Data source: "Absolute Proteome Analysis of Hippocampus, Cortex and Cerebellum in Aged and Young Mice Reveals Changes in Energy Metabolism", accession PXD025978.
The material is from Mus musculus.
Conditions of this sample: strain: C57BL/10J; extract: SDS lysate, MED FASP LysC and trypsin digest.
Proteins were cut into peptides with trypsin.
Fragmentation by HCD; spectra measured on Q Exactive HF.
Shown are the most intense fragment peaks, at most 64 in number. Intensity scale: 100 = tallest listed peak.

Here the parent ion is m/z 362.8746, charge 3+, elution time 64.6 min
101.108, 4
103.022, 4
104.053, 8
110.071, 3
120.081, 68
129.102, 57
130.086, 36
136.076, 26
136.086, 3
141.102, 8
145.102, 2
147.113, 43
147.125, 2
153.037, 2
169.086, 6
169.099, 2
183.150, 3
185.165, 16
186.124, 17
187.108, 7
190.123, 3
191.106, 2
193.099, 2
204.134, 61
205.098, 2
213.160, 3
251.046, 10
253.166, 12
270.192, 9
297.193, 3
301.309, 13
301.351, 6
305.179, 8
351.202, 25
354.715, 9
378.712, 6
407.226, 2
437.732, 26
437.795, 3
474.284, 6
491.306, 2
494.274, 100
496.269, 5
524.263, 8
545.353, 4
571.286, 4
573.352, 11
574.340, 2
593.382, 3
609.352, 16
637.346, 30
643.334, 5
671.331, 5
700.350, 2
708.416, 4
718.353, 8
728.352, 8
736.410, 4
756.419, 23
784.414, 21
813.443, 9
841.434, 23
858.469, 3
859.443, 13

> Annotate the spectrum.
m/z 147.113: y1 +K
m/z 204.134: y2 +G
m/z 351.202: y3 +F
m/z 571.286: y5 +GY
m/z 718.353: y6 +F
m/z 437.732: y7^2+ +R
m/z 494.274: y8^2+ +L
m/z 213.160: b2 +VL
m/z 573.352: b5 +RFG
m/z 736.410: b6 +Y
m/z 129.102: y1-H2O
m/z 130.086: y1-NH3
m/z 186.124: y2-H2O
m/z 187.108: y2-NH3
m/z 185.165: a2
m/z 545.353: a5
m/z 708.416: a6
m/z 205.098: internal-FG
m/z 270.192: internal-LR
m/z 474.284: internal-LRFG
m/z 524.263: internal-RFGY
m/z 101.108: immonium K
m/z 120.081: immonium F
m/z 136.076: immonium Y

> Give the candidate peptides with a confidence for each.
VLRFGYFGK (near certain, 99%)

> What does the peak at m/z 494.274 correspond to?
Identity of m/z 494.274: y8^2+ - the last 8 residues (LRFGYFGK), charge 2+.

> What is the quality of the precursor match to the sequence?
The calculated m/z comes out at 362.8747, for an error of -0.2 ppm.

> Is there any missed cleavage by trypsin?
Missed cleavages: 1; C-terminal to R3.

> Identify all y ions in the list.
y1, y2, y3, y5, y6, y7 and y8.